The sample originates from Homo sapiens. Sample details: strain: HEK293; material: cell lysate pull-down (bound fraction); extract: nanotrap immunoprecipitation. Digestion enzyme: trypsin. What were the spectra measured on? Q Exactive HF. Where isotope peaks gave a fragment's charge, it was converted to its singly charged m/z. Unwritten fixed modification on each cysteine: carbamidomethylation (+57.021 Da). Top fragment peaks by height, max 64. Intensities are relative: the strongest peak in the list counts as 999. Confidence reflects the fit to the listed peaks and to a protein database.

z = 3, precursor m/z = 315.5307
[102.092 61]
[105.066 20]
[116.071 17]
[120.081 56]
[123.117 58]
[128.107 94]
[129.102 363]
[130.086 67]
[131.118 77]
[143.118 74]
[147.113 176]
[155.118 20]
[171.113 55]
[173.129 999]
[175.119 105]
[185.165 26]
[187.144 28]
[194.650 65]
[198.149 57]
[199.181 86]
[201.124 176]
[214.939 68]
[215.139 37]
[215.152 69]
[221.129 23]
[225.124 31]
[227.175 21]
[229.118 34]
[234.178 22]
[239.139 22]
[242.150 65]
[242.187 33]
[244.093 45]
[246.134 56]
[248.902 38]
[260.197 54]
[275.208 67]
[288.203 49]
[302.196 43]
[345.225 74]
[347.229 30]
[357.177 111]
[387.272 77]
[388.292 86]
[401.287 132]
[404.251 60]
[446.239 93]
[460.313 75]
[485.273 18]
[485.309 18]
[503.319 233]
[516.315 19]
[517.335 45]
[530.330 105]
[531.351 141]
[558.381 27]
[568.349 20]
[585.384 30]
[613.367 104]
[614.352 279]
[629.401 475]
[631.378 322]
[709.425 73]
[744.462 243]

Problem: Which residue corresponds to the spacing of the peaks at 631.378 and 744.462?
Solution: The two peaks differ by 113.084; this matches leucine or isoleucine (L/I), residue mass 113.084.

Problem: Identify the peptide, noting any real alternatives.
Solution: SIIQDLKK
Probability: 0.99

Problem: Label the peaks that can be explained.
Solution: 129.102 = y1-H2O, 130.086 = y1-NH3, 147.113 = y1, 173.129 = a2, 194.650 = y3++, 199.181 = II-CO internal, 201.124 = b2, 227.175 = II internal, 229.118 = DL internal, 242.150 = IQ internal, 242.187 = LK internal, 244.093 = QD internal, 275.208 = y2, 357.177 = IQD internal, 388.292 = y3, 485.273 = QDLK internal, 485.309 = y4-H2O, 503.319 = y4, 613.367 = y5-H2O, 614.352 = y5-NH3, 631.378 = y5, 744.462 = y6

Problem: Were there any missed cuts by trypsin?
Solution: The sequence shows 1: after K7.

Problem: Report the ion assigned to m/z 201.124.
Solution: The peak at m/z 201.124 is assigned to b2, which represents the first 2 residues (SI), charge 1+.